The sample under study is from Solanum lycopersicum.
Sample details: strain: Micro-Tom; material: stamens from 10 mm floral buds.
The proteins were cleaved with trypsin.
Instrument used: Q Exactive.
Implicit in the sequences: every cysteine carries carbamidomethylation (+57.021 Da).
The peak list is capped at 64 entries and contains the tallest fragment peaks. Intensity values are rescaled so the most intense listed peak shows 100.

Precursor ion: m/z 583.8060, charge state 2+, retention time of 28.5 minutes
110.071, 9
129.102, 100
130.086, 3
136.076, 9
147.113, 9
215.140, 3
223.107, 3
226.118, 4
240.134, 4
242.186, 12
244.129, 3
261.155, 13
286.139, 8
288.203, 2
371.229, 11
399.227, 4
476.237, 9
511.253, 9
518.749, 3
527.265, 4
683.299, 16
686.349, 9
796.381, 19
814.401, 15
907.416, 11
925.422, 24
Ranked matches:
1) IKEIGDSYNK, almost certain, 99%
Modifications: none
Elemental formula: C51H83N13O18
Calculated mass: 1165.5979 Da
Mass error: -0.4 ppm
Intensity explained: 81%
Backbone bonds with an ion: 7 of 9
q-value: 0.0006
Source protein: NADP-dependent oxidoreductase domain-containing protein (LOC101252603, A0A3Q7HCH3)
Measured neutral mass: 1165.597 Da
Order not shown by the fragments: G5-D6, S7-Y8
What each peak is: y1-H2O (129.102), y1-NH3 (130.086), imm(Y) (136.076), y1 (147.113), b2 (242.186), y2-NH3 (244.129), y2 (261.155), int(IGD) (286.139), b3 (371.229), y4 (511.253), y9-NH3^2+ (518.749), y9^2+ (527.265), y6 (683.299), y7 (796.381), y8-H2O (907.416), y8 (925.422)